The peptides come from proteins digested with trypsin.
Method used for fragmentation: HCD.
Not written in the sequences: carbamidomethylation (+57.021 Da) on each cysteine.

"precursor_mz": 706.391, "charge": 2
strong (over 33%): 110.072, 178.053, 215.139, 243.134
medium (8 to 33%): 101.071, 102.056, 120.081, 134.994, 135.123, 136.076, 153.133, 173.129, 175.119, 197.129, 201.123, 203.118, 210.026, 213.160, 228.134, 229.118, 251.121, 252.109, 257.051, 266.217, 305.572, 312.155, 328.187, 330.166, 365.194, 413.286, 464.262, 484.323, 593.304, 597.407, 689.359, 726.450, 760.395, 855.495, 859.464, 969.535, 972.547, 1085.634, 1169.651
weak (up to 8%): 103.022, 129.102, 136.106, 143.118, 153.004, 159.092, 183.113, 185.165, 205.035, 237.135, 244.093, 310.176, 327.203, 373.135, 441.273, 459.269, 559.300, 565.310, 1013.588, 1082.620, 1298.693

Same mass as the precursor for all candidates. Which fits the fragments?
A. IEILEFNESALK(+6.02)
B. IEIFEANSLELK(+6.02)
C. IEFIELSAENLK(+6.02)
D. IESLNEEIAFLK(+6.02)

It is D, IESLNEEIAFLK(+6.02). Number of matched b and y ions: 6 for A, 5 for B, 5 for C and 13 for D.

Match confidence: 99%
Fragment ions:
102.056 imm E
120.081 imm F
135.123 y1-H2O
136.106 y1-NH3
153.133 y1
215.139 a2
243.134 b2
266.217 y2
312.155 b3-H2O
330.166 b3
373.135 internal NEE
413.286 y3
484.323 y4
597.407 y5
726.450 y6
855.495 y7
969.535 y8
1082.620 y9
1169.651 y10
1298.693 y11